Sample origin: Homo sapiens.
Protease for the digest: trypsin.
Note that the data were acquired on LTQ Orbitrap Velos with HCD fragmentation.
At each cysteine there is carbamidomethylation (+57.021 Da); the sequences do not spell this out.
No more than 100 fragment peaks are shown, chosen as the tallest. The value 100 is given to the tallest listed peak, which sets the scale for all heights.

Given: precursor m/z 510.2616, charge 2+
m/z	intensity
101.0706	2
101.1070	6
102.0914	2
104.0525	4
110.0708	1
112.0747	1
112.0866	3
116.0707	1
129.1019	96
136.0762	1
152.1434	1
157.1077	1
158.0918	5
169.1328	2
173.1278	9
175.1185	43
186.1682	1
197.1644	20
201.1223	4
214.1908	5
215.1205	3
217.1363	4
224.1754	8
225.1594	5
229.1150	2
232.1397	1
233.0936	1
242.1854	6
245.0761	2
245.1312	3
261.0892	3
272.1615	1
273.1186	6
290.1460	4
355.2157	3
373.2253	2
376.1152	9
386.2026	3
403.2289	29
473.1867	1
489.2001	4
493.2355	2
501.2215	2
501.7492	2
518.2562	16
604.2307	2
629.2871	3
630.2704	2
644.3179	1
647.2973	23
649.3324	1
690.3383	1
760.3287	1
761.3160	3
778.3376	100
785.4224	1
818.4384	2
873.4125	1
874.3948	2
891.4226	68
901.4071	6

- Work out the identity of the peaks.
  518.2562 = y5, 647.2973 = y6, 778.3376 = y7, 891.4226 = y8, 242.1854 = b2, 373.2253 = b3, 386.2026 = y4-H2O, 629.2871 = y6-H2O, 630.2704 = y6-NH3, 760.3287 = y7-H2O, 761.3160 = y7-NH3, 873.4125 = y8-H2O, 874.3948 = y8-NH3, 224.1754 = b2-H2O, 225.1594 = b2-NH3, 355.2157 = b3-H2O, 101.1070 = a1, 214.1908 = a2, 501.7492 = prec-NH3^2, 217.1363 = IM-CO internal, 233.0936 = ME-CO internal, 245.1312 = IM internal, 261.0892 = ME internal, 101.0706 = Imm-Q, 104.0525 = Imm-M

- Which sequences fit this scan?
  KIMENSGIQ
Reliability: very likely, 85%
Lower-ranked matches: KLSSAENDR [long shot, 10%]

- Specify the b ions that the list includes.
  b2 and b3.